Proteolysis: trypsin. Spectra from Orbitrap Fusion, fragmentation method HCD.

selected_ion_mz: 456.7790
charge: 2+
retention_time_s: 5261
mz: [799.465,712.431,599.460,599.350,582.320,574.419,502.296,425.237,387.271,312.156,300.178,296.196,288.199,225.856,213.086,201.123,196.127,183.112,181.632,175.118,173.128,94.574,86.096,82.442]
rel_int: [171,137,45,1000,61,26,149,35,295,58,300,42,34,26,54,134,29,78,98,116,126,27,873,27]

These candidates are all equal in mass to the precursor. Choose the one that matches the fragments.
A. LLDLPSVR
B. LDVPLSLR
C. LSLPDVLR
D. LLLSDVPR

Answer C: LSLPDVLR.

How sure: secure, 99%
Annotated peaks:
immonium L/I 86.10
a2 173.13
y1 175.12
b2-H2O 183.11
b2 201.12
PD internal 213.09
y2 288.20
b3-H2O 296.20
y5^2 300.18
PDV internal 312.16
y3 387.27
LPDV internal 425.24
y4 502.30
y5-NH3 582.32
y5 599.35
y6 712.43
y7 799.47